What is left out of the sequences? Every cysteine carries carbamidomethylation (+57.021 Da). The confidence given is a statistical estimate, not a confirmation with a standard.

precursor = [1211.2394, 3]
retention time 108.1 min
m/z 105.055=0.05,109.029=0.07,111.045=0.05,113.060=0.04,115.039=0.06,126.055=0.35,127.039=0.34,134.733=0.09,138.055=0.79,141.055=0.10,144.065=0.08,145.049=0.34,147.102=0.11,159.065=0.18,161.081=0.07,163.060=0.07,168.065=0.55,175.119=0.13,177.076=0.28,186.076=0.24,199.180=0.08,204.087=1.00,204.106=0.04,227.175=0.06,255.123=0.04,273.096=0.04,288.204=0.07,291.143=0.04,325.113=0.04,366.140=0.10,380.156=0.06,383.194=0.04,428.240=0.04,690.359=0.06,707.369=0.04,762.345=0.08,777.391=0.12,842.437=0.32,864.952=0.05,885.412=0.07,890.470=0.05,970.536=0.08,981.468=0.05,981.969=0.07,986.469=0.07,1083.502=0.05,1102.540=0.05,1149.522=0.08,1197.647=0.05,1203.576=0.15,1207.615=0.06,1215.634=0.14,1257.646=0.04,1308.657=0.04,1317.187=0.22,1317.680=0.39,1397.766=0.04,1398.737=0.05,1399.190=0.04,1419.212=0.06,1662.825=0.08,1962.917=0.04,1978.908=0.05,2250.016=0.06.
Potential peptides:
  LLSAGNFSAGDTVNIKPEQAELR with an N-glycan of about 1200 Da, composition not settled, taking the precursor as the M+1 isotope peak [0.90]
Peak assignments: 204.087 (HexNAc oxonium), 138.055 (HexNAc fragment oxonium), 168.065 (HexNAc-2H2O oxonium), 1317.680 (Y1++ isotope), 842.437 (y7), 186.076 (HexNAc-H2O oxonium), 1317.187 (Y1++), 1215.634 (Y0++), 175.119 (y1), 366.140 (HexHexNAc oxonium), 144.065 (HexNAc fragment oxonium), 199.180 (a2), 970.536 (y8), 288.204 (y2), 227.175 (b2), 1197.647 (y10), 1102.540 (y21++), 1397.766 (y12)

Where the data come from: This one is from Chlamydomonas reinhardtii. Experimental condition: strain: 21gr (CC-1690, mt+); genotype: wild type; material: cilia. Digested with trypsin. Mass spectrometer: Q Exactive HF. Fragmentation method: HCD.